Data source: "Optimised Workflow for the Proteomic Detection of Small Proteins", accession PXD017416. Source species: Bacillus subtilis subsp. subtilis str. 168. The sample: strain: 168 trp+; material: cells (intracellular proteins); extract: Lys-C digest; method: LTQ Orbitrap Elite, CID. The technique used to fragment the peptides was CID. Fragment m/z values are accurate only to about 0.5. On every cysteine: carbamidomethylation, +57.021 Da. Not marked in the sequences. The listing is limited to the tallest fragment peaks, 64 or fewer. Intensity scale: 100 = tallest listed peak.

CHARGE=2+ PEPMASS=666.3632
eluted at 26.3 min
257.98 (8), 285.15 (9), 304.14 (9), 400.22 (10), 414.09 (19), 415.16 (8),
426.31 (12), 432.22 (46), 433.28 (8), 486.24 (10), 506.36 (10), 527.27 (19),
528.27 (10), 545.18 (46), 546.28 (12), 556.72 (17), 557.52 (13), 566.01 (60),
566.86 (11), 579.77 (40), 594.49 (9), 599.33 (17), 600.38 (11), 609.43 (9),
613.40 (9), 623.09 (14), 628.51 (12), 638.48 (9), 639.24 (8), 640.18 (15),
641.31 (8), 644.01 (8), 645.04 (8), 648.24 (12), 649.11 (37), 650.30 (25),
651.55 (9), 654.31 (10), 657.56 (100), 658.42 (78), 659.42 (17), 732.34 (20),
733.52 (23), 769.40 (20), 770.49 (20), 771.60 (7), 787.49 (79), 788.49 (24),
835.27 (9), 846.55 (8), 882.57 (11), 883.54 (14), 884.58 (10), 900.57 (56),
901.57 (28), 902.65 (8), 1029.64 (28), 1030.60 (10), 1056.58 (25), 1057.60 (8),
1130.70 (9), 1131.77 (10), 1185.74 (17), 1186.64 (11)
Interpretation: not identified
Measured neutral mass: 1330.712 Da